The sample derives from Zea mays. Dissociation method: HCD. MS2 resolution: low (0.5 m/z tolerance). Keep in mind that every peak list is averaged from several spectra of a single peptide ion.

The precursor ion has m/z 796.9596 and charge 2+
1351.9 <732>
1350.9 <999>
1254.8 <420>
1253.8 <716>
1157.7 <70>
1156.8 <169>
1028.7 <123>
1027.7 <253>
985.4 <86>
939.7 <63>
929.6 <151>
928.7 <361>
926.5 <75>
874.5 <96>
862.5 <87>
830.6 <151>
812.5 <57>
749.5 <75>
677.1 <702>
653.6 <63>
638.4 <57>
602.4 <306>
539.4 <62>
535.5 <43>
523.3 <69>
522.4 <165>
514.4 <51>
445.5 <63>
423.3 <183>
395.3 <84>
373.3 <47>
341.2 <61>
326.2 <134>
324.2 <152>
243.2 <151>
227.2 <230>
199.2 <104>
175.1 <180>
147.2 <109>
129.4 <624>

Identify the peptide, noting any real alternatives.
NKPPEVVNILVTNR
Assignment confidence: 99%
Other possibilities: n/a

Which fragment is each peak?
y1: 175.1
b2: 243.2
y3-NH3: 373.3
y9²⁺: 514.4
y5: 602.4
y7-NH3: 812.5
y8: 928.7
y8 13C: 929.6
y9: 1027.7
y9 13C: 1028.7
y10: 1156.8
y10 13C: 1157.7
y11: 1253.8
y11 13C: 1254.8
y12: 1350.9
y12 13C: 1351.9

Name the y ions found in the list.
y1, y5, y8, y9, y10, y11 and y12.

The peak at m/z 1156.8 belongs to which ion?
Ion y10 is the peak at m/z 1156.8: the last 10 residues (EVVNILVTNR), charge 1+.

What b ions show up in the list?
b2.

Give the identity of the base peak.
The ion y12 gives the peak at m/z 1350.9; it corresponds to the last 12 residues (PPEVVNILVTNR), charge 1+.